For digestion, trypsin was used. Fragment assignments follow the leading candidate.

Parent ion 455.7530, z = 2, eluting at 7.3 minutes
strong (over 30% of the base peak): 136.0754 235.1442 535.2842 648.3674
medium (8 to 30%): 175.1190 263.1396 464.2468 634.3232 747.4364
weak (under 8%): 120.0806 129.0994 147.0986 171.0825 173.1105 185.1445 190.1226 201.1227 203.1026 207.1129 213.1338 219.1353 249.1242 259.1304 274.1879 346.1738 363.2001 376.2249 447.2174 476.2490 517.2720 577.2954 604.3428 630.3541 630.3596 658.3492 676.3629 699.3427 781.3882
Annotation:
136.0754 → Y immonium
175.1190 → y1
235.1442 → a2
263.1396 → b2
346.1738 → y3-NH3
363.2001 → y3
376.2249 → b3
447.2174 → y4-NH3
464.2468 → y4
517.2720 → y5-H2O
535.2842 → y5
630.3596 → y6-H2O
648.3674 → y6
747.4364 → y7
Call: YVIATSTR
Confidence: 0.99
Mods: none; Precursor error: -0.6 ppm; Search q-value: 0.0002